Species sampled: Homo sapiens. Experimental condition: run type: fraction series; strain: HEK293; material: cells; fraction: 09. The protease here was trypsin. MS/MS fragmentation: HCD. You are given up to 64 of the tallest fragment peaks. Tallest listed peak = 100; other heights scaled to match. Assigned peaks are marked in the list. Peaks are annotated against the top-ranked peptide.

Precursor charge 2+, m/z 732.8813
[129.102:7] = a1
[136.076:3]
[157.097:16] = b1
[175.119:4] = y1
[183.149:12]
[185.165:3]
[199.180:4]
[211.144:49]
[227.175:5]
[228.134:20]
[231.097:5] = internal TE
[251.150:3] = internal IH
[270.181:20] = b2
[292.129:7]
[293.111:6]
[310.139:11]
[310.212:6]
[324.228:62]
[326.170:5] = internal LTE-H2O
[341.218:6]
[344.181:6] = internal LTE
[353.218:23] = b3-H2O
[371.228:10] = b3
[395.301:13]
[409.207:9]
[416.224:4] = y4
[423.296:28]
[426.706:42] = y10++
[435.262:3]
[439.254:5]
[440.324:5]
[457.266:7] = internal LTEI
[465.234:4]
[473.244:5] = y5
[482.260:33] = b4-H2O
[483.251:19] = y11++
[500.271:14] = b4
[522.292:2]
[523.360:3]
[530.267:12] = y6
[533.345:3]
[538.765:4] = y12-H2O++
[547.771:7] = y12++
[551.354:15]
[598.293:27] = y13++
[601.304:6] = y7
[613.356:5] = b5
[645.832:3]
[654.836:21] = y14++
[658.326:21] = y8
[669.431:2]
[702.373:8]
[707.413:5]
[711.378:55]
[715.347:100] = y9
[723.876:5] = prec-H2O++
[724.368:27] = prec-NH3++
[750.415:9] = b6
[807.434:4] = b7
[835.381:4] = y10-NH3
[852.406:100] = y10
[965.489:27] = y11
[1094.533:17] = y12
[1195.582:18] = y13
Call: [Carbamyl]-LLTEIHGGAGGPSGR (0.99)
Modifications: carbamylation on the N-terminus | Elemental formula: C61H101N21O21 | Mass error: -0.0 ppm | Matched intensity: 64% | Measured neutral mass: 1463.748 Da | Order not fixed by the main ion series: P12-G14